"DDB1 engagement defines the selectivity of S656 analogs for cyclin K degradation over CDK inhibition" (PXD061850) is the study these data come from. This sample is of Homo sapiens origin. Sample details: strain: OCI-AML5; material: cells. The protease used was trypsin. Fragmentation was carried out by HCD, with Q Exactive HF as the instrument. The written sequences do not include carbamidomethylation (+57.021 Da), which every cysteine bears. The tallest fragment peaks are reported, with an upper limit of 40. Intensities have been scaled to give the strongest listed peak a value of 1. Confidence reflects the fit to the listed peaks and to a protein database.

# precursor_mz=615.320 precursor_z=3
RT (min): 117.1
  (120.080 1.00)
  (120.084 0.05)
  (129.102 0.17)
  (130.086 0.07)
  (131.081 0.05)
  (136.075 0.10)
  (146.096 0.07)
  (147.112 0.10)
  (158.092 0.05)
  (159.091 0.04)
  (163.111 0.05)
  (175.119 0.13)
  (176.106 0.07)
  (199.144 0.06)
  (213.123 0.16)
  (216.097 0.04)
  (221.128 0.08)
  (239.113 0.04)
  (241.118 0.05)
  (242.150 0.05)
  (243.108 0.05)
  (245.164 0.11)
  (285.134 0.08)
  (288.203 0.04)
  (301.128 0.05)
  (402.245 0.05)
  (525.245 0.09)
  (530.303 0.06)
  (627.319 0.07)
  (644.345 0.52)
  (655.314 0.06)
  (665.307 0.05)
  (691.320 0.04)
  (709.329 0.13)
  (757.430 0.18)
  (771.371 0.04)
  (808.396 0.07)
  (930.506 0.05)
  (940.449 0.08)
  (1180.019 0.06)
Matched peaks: 175.119: y1 | 288.203: y2 | 402.245: y3 | 530.303: y4 | 644.345: y5 | 757.430: y6 | 241.118: b2 | 525.245: b4 | 940.449: b8 | 158.092: y1-NH3 | 627.319: y5-NH3 | 709.329: b6-H2O | 808.396: b7-H2O | 213.123: a2 | 239.113: int HT | 243.108: int NQ | 285.134: int FH | 120.080: immonium F
Match: (+26)-DVFHTTVNFINQNLR
Probability correct: 85%
Could also be: nothing close
Monoisotopic mass: 1842.9377 Da; Share of listed intensity explained: 66%; Cleavages seen: 9 of 14; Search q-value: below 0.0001; From protein: BH3-interacting domain death agonist (BID, P55957); Position in protein: 169-183; Taxon: Homo sapiens; Neutral mass: 1842.938 Da; Residues whose order the peaks leave open: D1-V2, F3-H4, T5-N8